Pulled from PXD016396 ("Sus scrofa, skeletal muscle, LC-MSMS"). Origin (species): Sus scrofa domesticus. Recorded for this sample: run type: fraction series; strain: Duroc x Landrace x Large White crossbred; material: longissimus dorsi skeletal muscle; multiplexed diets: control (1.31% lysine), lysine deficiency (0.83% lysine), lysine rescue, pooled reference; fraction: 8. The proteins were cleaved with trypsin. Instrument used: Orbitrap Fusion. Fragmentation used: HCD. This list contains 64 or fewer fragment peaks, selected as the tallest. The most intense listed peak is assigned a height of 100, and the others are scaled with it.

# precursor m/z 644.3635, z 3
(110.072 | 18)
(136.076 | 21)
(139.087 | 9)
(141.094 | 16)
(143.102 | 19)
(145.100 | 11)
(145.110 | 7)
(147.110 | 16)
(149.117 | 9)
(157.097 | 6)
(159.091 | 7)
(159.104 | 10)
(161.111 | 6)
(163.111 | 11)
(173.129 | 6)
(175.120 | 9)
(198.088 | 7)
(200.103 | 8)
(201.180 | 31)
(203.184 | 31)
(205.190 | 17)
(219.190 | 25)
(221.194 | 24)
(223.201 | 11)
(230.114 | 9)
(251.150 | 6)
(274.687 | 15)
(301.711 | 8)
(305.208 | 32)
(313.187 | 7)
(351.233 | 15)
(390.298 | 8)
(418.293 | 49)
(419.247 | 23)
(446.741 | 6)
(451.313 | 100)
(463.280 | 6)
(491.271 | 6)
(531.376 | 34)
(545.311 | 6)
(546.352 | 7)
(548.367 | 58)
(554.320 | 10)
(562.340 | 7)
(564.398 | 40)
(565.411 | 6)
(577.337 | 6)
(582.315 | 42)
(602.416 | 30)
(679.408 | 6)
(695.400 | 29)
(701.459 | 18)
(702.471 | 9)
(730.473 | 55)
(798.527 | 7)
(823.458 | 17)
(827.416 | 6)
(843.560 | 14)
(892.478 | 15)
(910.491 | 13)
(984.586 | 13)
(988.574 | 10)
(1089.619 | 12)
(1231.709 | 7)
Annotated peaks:
m/z 451.313: y(1) +K[iTRAQ8plex]
m/z 548.367: y(2) +P
m/z 274.687: y(2)++
m/z 679.408: y(3) +M
m/z 582.315: b(2) +[iTRAQ8plex]-NY
m/z 695.400: b(3) +I
m/z 823.458: b(4) +Q
m/z 910.491: b(5) +S
m/z 892.478: b(5)-H2O
m/z 554.320: a(2)
m/z 136.076: Y immonium
First choice: [iTRAQ8plex]-NYIQSLTQMPK[iTRAQ8plex] (prob. 99%)
Chemical formula: C72[13C]14H143N21[15N]2O24S | Mass error: -6.2 ppm | Share of listed intensity explained: 29% | Bond coverage: 7 of 10 | Observed mass: 1930.069 Da
Apparently also in the isolation window: [iTRAQ8plex]-ILAQITGTEHLK[iTRAQ8plex] (3+, m/z 644.73): b(2) 531.376, y(2) 564.398, b(3) 602.416, y(3) 701.459, b(4) 730.473, b(5) 843.560, y(6) 988.574, y(7) 1089.619, b(9) 1231.709